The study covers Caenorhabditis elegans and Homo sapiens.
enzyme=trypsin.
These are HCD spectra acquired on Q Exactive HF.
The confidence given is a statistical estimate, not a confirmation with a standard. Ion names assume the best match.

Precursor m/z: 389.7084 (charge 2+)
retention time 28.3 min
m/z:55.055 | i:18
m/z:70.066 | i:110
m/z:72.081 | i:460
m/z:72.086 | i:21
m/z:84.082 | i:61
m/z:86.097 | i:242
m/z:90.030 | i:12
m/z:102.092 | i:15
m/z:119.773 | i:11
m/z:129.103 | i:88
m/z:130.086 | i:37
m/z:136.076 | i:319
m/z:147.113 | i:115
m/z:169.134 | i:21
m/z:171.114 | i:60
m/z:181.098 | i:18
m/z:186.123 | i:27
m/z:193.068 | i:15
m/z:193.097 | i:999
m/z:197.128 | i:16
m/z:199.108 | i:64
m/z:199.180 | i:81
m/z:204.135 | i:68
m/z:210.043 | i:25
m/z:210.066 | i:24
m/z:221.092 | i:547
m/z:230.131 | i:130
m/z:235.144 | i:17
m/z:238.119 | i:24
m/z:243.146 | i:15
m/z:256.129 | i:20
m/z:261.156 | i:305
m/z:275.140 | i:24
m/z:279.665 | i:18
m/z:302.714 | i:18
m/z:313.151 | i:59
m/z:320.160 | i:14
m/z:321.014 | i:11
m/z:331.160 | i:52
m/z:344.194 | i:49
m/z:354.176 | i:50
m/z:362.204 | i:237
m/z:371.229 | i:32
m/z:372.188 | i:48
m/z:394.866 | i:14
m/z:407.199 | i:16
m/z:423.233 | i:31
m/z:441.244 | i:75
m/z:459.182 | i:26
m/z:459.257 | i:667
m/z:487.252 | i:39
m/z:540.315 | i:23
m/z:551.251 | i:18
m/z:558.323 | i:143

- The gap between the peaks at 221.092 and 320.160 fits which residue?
  A difference of 99.068 is observed; it matches valine (V), residue mass 99.068.

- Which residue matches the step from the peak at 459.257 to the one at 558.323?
  Gap 99.066: valine (V), residue mass 99.068.

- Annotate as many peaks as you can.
  147.113: y1
204.135: y2
261.156: y3
362.204: y4
459.257: y5
230.131: y5 2+
558.323: y6
279.665: y6 2+
221.092: b2
320.160: b3
129.103: y1-H2O
130.086: y1-NH3
186.123: y2-H2O
243.146: y3-H2O
344.194: y4-H2O
441.244: y5-H2O
540.315: y6-H2O
193.097: a2
169.134: int VP-CO
171.114: int PT-CO
181.098: int PT-H2O
197.128: int VP
199.108: int PT
238.119: int PTG-H2O
256.129: int PTG
313.151: int PTGG
70.066: P immonium
72.081: V immonium
84.082: K-NH3 immonium
136.076: Y immonium

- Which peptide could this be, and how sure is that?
  1) GYVPTGGK	secure, 99%

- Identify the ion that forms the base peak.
  For m/z 193.097, the assignment is a2: the first 2 residues (GY), charge 1+, minus CO.

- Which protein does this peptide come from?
  IgGFc_binding domain-containing protein (dod-19, O61874, Caenorhabditis elegans), residues 284 to 291.